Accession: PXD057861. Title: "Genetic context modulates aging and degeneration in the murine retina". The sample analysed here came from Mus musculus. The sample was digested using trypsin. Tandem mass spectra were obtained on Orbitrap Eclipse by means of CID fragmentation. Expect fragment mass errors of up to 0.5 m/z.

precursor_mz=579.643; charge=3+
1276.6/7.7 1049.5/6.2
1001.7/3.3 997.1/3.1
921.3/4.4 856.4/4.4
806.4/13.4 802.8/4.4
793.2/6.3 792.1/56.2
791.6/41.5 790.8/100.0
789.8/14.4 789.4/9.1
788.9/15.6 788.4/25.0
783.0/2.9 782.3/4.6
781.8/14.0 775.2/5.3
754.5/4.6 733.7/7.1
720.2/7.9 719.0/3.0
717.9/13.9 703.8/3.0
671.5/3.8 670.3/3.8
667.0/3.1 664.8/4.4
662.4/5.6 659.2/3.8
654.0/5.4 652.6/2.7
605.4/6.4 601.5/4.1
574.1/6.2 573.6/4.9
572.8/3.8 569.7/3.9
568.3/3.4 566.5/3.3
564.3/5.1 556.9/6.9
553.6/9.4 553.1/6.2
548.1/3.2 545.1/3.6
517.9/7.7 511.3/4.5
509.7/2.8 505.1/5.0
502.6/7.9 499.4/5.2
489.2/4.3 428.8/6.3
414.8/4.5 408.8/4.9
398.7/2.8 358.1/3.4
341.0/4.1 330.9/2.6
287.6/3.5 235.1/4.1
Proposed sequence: [TMTpro]-RQVQGMQSSQQR, almost certain
Modified residues: a TMTpro tag on the N-terminus | Theoretical neutral mass: 1735.9072 Da | Explained intensity: 10% | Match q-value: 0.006 | Protein match: V-type proton ATPase subunit G 2 (Atp6v1g2, Q9WTT4) | Taxon: Mus musculus | Observed mass: 1735.907 Da | Residues whose order the peaks leave open: Q2-V3, G5-Q7
Ions assigned:
408.8,b4++
605.4,y5
654.0,b9++
717.9,b10++
781.8,b11++
1049.5,y9
1276.6,y11